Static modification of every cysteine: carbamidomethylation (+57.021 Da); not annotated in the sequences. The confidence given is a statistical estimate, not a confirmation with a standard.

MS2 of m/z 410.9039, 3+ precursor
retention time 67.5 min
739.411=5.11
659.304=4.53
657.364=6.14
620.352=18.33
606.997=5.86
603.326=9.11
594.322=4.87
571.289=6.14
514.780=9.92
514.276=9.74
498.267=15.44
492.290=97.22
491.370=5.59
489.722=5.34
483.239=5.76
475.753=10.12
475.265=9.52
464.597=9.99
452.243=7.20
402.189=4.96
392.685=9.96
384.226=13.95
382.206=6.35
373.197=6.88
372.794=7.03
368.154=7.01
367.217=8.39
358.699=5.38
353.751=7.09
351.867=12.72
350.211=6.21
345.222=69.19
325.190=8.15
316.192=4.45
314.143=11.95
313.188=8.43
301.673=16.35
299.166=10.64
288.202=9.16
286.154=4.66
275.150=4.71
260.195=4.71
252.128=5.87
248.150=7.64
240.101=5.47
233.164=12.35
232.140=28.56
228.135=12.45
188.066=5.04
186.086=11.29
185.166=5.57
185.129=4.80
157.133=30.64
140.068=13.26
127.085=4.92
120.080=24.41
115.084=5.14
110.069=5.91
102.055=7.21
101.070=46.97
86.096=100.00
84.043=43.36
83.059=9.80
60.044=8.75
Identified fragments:
ion	m/z
y2	232.140
y3	345.222
y4	492.290
y5	620.352
y6^2	367.217
b2	185.129
b3	313.188
b4	384.226
b5	498.267
b7	739.411
y4-NH3	475.265
y5-NH3	603.326
b6-NH3	594.322
a2	157.133
internal AN	186.086
internal NI	228.135
imm Q-NH3	84.043
imm L/I	86.096
imm Q	101.070
imm F	120.080
Top hit: ALQANIQFLGR (99%)
Modifications: none; Formula: C55H91N17O15; Matched intensity: 63%; Bond coverage: 8 of 10; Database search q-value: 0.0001; Protein match: Protein translocase subunit SecY (secY, I3R7N6); Protein's organism: Haloferax mediterranei; Observed mass: 1229.690 Da; Order not shown by the fragments: A1-L2, G10-R11

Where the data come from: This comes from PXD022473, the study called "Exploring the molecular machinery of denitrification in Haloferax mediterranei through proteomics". This sample is of Haloferax mediterranei ATCC 33500 origin. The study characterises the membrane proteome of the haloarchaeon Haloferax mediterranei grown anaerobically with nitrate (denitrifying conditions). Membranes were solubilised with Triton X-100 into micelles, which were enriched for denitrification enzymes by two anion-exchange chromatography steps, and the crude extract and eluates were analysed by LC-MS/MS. Enzyme used for proteolysis: trypsin. Tandem mass spectra were obtained by CID.